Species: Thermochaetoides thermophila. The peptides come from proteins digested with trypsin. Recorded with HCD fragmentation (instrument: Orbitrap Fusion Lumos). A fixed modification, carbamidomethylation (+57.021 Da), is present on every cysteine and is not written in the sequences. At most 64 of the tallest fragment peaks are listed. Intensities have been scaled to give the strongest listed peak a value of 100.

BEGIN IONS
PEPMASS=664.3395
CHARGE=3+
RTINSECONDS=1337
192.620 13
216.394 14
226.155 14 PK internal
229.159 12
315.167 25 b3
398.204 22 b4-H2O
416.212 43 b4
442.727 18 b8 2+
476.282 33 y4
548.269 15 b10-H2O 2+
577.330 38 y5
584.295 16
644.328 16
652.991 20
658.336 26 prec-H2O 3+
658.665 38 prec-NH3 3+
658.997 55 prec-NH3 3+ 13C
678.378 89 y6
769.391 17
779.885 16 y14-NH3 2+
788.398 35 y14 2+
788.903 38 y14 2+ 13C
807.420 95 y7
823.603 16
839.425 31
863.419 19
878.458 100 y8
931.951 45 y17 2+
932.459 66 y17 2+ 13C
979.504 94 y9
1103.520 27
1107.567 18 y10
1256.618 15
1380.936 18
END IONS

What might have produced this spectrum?
KADTPKDQQTAETTTSLR (prob. 99%)

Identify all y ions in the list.
y4, y5, y6, y7, y8, y9, y10, y14 and y17.

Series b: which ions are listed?
b3, b4 and b8.

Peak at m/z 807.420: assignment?
m/z 807.420 corresponds to y7, i.e. the last 7 residues (ETTTSLR), charge 1+.

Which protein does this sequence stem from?
60S ribosomal protein L13 (CTHT_0045000, G0S992, Chaetomium thermophilum), residues 135 to 152.